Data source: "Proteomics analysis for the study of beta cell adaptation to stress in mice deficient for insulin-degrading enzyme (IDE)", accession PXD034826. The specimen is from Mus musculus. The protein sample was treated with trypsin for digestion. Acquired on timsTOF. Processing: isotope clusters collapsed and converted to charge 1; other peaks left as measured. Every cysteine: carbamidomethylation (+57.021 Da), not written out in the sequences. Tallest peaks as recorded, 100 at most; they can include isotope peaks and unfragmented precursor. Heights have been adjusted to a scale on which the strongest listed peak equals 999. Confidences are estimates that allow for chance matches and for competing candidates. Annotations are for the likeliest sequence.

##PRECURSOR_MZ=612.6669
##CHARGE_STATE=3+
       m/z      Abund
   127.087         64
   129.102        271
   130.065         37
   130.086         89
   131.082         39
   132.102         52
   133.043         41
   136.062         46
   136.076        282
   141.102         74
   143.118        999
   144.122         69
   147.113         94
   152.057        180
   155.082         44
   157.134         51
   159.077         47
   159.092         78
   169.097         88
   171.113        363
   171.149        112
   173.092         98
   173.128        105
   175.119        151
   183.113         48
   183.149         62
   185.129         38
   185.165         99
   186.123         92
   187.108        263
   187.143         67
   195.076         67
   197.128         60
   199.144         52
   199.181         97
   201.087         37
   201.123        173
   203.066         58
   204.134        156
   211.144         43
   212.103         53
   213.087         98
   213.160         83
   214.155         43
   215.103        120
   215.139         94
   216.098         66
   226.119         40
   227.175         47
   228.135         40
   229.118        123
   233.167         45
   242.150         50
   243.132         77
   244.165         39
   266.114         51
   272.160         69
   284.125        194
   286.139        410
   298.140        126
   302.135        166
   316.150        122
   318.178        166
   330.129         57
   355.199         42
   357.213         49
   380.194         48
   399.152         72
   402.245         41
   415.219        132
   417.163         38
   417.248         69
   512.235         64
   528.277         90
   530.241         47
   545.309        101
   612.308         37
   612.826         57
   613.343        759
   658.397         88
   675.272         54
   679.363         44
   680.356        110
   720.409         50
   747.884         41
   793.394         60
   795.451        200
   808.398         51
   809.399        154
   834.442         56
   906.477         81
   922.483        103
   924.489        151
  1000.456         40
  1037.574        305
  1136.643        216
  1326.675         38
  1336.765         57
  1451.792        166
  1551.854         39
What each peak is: no ion series assigned
Sequence: unassigned
Observed mass: 1834.979 Da